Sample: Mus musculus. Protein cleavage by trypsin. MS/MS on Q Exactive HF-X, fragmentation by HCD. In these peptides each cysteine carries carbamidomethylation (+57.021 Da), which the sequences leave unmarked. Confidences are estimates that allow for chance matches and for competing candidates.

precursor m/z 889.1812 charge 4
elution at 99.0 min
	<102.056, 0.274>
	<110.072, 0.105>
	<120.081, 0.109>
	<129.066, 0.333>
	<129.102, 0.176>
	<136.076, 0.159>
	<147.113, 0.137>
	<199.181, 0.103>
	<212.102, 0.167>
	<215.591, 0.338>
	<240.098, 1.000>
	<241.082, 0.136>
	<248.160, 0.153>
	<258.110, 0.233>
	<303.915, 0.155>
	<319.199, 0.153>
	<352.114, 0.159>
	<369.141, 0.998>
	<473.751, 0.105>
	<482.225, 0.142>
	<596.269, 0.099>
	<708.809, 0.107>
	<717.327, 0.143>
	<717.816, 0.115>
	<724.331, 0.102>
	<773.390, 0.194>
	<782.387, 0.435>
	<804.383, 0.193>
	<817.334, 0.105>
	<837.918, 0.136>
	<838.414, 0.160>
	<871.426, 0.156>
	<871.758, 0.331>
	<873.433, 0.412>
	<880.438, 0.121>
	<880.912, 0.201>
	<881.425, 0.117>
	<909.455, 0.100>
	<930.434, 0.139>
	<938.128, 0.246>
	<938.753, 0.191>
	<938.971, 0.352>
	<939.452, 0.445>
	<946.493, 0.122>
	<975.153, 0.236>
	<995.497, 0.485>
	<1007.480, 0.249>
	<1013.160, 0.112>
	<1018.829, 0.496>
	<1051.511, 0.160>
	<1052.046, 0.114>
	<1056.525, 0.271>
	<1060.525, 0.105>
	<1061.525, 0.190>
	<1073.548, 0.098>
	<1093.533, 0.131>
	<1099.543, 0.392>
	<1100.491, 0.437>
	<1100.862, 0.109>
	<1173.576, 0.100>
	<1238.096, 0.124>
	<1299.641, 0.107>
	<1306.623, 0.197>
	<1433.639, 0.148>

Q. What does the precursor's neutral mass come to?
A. The expression (m/z − 1.00728) × 4 evaluates to 3552.696 Da.

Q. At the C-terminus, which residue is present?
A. Lysine, written K.

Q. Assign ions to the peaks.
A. {"y1 +K": 147.113, "y2 +T": 248.160, "y3 +A": 319.199, "y8": 946.493, "y8++": 473.751, "y9 +D": 1061.525, "y13++": 773.390, "y14++ +E": 837.918, "y15++ +A": 873.433, "y17++ +LM": 995.497, "y18++ +I": 1052.046, "y20++ +NE": 1173.576, "y21++ +E": 1238.096, "y22++ +H": 1306.623, "y22+++": 871.426, "y24+++ +SI": 938.128, "y26+++ +NQ": 1018.829, "y27+++ +L": 1056.525, "y28+++ +E": 1099.543, "b2 +EQ": 258.110, "y1-H2O": 129.102, "y16-NH3++": 930.434, "b2-H2O": 240.098, "b2-NH3": 241.082, "b3-H2O": 369.141, "b4-H2O": 482.225, "b5-H2O": 596.269, "b6-H2O": 724.331, "b12-H2O": 1433.639, "b12-H2O++": 717.327, "b12-NH3++": 717.816, "a1": 102.056, "imm(H)": 110.072, "y14++ M+1": 838.414, "y22+++ M+1": 871.758}

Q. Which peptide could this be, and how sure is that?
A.
* EQELNQSIHENEILMAELEELDKQNQEATK (confidence 99%)

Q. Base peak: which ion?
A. The signal at m/z 240.098 corresponds to b2-H2O, namely the first 2 residues (EQ), charge 1+ after loss of water.

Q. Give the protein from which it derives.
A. Thyroid hormone receptor interactor 11 (Trip11, B2RY51), residues 480 to 509.